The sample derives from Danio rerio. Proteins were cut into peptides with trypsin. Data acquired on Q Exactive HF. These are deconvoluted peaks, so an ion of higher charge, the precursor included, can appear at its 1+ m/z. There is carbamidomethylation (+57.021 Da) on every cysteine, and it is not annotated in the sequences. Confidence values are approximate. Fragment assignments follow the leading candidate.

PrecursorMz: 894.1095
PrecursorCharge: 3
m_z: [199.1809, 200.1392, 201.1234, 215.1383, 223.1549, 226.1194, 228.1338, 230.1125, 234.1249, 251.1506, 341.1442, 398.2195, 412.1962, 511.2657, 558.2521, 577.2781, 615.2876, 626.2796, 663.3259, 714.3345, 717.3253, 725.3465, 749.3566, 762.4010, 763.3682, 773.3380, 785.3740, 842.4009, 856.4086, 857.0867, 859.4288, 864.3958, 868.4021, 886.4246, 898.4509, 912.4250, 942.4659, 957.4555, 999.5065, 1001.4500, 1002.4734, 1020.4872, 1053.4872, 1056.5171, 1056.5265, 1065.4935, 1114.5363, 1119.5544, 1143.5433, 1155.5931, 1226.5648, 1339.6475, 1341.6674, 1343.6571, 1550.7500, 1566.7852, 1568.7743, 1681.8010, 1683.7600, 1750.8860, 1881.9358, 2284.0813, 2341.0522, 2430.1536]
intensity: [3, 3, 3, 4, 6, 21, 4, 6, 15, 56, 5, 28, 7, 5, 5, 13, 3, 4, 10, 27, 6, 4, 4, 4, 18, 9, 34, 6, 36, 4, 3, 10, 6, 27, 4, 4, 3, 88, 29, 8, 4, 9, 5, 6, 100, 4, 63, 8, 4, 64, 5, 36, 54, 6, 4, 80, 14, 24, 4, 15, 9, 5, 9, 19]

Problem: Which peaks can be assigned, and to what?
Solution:
577.2781  y4
714.3345  y5
785.3740  y6
856.4086  y7
957.4555  y8
1056.5265  y9
1155.5931  y10
1341.6674  y11
1566.7852  y13
1681.8010  y14
2430.1536  y21
251.1506  b2
398.2195  b3
558.2521  b4
773.3380  b7
886.4246  b8
999.5065  b9
1114.5363  b10
1339.6475  b12
763.3682  b13++
223.1549  a2
201.1234  internal VT
215.1383  internal TL
226.1194  internal PQ
341.1442  internal DPQ
412.1962  internal PQW
511.2657  internal PQWV

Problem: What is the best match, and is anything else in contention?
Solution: IHFCGGTLIDPQWVVTAAHCLER [high, 99%]